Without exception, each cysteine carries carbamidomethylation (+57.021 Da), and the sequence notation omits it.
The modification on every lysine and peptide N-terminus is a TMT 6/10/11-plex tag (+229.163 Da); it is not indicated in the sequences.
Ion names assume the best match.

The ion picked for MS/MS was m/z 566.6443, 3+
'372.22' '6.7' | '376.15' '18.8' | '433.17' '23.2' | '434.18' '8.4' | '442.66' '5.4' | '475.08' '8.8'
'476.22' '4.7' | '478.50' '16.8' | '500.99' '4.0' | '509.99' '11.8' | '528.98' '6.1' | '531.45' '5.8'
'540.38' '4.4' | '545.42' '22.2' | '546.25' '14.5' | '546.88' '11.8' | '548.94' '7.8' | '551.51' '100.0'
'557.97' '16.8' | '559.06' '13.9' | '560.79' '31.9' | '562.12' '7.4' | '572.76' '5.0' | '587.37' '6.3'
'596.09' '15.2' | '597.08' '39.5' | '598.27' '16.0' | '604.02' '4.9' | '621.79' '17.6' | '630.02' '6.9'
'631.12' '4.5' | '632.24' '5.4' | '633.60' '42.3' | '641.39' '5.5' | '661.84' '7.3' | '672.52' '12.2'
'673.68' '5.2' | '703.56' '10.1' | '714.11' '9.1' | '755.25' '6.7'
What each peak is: 376.15: y1, 433.17: y2, 434.18: y2 M+1, 442.66: b6^2, 478.50: b7^2, 551.51: b8^2, 560.79: parent-H2O^3, 596.09: y3, 633.60: b9^2, 661.84: b10^2, 755.25: b5
Peptide call: SPELVEAM[Oxidation]YGK
Posterior probability: 0.99
Could also be: none
Chemical formula: C70[13C]8H126N14[15N]2O23S
Error: -0.0 ppm
Share of listed intensity explained: 48%
Cleavages seen: 6 of 10
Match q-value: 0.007
Source protein: Ataxin-10 (Atxn10, P28658)
Protein positions: 227-237
Organism: Mus musculus
Precursor neutral mass: 1696.911 Da

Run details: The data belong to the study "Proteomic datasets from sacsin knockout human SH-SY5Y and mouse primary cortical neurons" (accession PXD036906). Sample organism: Mus musculus. The digesting enzyme was trypsin. The peptide ions were fragmented by CID. Fragments were measured at unit resolution, so match them within 0.5 m/z.